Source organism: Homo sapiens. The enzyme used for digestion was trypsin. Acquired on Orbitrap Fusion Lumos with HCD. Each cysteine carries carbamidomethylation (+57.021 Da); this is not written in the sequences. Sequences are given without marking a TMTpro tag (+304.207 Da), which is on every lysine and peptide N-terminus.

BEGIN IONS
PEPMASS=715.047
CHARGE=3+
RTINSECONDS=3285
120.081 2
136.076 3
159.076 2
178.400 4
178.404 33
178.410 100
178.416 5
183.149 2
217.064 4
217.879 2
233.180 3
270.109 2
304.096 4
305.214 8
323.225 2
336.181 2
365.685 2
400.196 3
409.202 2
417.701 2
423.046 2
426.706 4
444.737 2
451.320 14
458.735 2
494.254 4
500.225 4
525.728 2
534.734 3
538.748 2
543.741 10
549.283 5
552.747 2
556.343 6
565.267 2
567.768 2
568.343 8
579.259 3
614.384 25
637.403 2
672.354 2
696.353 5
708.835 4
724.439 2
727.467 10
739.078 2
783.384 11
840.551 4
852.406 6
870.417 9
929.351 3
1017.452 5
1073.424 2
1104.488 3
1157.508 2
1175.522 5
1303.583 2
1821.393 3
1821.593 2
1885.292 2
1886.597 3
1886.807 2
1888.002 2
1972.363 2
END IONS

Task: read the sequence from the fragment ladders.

Neutral mass 2142.119 Da (precursor m/z 715.047, 3+).

Stepping through the y ions from the C-terminus, beginning from water plus a proton (19.018):
y1 451.320: +432.302 = K(+304.21)
y2 614.384: +163.064 = Y
y3 727.467: +113.083 = L/I
y4 840.551: +113.084 = L/I
Beyond the last y ion, up to the whole peptide (MH+): 1302.58 = an unread stretch

b series, N-terminal end first, starting from the mass of a proton (1.007):
b2 549.283: +548.276 = a mass that would fit D + E, or M(+15.99) + P, after taking off the terminal +304.21
b3 696.353: +147.070 = F
b4 783.384: +87.031 = S
b5 870.417: +87.033 = S
b6 1017.452: +147.035 = M(+15.99)
b7 1104.488: +87.036 = S
b8 1175.522: +71.034 = A
b9 1303.583: +128.061 = Q

From these steps alone: <gap 548.276>FSSM[+15.9949]SAQLLYK. I and L are not distinguished.

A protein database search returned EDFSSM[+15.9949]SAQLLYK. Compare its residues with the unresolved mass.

548.276: [+304.2071]-ED, 548.277 by calculation
Total: 2142.116 Da calculated, 2142.119 Da from the precursor.

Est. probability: 99%
Marked peaks: {"immonium F": 120.081, "immonium Y": 136.076, "intact tag": 305.214, "y1": 451.320, "b2": 549.283, "y2": 614.384, "b3": 696.353, "y3": 727.467, "b4": 783.384, "y4": 840.551, "b5-H2O": 852.406, "b5": 870.417, "b6": 1017.452, "b7": 1104.488, "b8-H2O": 1157.508, "b8": 1175.522, "b9": 1303.583}